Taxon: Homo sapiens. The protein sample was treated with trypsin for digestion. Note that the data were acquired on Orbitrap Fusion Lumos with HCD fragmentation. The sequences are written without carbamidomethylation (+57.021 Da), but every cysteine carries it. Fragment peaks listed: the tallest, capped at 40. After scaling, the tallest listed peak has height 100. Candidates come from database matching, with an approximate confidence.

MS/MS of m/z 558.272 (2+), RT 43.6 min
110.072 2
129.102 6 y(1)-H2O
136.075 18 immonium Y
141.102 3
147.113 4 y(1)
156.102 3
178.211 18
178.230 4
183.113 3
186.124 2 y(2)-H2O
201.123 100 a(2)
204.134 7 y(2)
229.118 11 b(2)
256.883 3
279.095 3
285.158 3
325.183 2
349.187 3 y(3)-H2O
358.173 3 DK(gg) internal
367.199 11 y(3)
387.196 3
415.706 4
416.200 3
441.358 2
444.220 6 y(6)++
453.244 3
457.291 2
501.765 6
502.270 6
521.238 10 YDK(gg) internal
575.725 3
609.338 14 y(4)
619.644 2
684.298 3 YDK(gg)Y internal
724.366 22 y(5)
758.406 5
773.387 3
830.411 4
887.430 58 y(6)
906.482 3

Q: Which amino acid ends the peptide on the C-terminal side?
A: K, that is, lysine.

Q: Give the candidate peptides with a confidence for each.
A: DIYDK(gg)YGK (high, 99%)

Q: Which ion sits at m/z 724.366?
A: m/z 724.366: y(5), the last 5 residues (DKYGK), charge 1+.

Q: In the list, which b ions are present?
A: b2.

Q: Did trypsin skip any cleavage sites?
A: No site was missed.